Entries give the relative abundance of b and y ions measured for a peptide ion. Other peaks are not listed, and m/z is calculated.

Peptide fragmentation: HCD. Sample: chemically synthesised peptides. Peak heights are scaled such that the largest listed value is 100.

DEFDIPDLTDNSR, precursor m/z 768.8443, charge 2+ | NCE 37
175.119 25 y(1)
245.077 82 b(2)
376.194 23 y(3)
392.145 14 b(3)
507.172 15 b(4)
705.353 44 y(6)
917.432 100 y(8)
1145.543 9 y(10)

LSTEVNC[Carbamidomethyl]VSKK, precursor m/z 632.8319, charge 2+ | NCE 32
147.113 21 y(1)
201.123 36 b(2)
275.208 11 y(2)
302.171 5 b(3)
362.240 34 y(3)
368.195 1 y(6)(2+)
417.729 15 y(7)(2+)
431.214 13 b(4)
461.308 14 y(4)
482.250 16 y(8)(2+)
530.282 4 b(5)
532.774 100 y(9)(2+)
576.290 95 y(10)(2+)
621.339 24 y(5)
735.382 98 y(6)
804.356 2 b(7)
834.450 100 y(7)
963.493 62 y(8)
1064.541 72 y(9)
1151.573 46 y(10)

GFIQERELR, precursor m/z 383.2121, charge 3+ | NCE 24
175.119 2 y(1)
205.097 5 b(2)
287.177 2 y(4)(2+)
288.203 5 y(2)
318.181 1 b(3)
351.698 3 y(5)(2+)
415.728 28 y(6)(2+)
417.246 1 y(3)
472.270 100 y(7)(2+)
545.804 2 y(8)(2+)

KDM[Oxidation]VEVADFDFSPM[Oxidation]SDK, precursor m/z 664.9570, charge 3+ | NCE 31
147.113 31 y(1)
244.129 4 b(2)
262.140 6 y(2)
297.134 13 y(5)(2+)
340.650 8 y(6)(2+)
349.172 13 y(3)
359.676 4 b(6)(2+)
414.184 5 y(7)(2+)
452.708 4 b(8)(2+)
490.233 15 b(4)
496.207 5 y(4)
545.232 5 y(9)(2+)
593.260 100 y(5)
619.276 41 b(5)
657.290 7 b(11)(2+)
680.292 81 y(6)
718.344 63 b(6)
789.381 39 b(7)
827.360 62 y(7)
904.408 77 b(8)
942.387 47 y(8)
1051.476 11 b(9)
1089.456 8 y(9)
1166.503 33 b(10)
1204.483 8 y(10)

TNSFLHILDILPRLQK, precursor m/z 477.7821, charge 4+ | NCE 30
147.113 8 y(1)
216.098 17 b(2)
321.208 16 y(5)(2+)
377.750 8 y(6)(2+)
434.292 18 y(7)(2+)
449.282 12 y(11)(3+)
486.977 12 y(12)(3+)
491.806 9 y(8)(2+)
521.272 2 b(9)(2+)
536.000 7 y(13)(3+)
544.357 1 y(4)
548.348 20 y(9)(2+)
565.010 27 y(14)(3+)
603.024 8 y(15)(3+)
604.890 13 y(10)(2+)
641.409 100 y(5)
673.419 23 y(11)(2+)
700.341 2 b(6)
729.961 9 y(12)(2+)
754.493 14 y(6)
803.496 1 y(13)(2+)
813.425 1 b(7)
847.012 1 y(14)(2+)
867.577 6 y(7)
982.604 10 y(8)
1095.688 10 y(9)
1208.772 2 y(10)

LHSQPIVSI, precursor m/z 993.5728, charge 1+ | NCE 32
219.134 6 y(2)
251.150 100 b(2)
318.202 5 y(3)
338.182 36 b(3)
466.241 74 b(4)
528.339 48 y(5)
563.294 13 b(5)
656.398 8 y(6)
676.378 25 b(6)
775.446 42 b(7)
862.478 10 b(8)
880.489 13 y(8)